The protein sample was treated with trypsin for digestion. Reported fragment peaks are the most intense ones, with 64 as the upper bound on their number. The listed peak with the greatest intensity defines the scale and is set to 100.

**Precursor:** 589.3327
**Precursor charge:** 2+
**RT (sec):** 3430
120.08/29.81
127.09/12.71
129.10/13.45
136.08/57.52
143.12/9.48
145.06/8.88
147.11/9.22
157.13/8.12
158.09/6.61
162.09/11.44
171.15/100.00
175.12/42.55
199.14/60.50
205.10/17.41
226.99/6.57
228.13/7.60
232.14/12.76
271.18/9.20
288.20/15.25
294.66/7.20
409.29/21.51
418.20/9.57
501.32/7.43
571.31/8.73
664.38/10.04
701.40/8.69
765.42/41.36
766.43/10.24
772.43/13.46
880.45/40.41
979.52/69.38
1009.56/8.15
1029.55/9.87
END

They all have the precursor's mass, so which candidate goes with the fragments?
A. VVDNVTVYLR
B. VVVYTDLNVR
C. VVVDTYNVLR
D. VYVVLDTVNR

VVVDTYNVLR, listed as C. The counts of b and y ions that match are 4 for A, 5 for B, 8 for C and 1 for D.

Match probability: 99%
Annotation: 171.15 a2, 979.52 y8, 199.14 b2, 136.08 imm(Y), 175.12 y1, 765.42 y6, 880.45 y7, 288.20 y2, 664.38 y5, 271.18 y2-NH3, 501.32 y4, 158.09 y1-NH3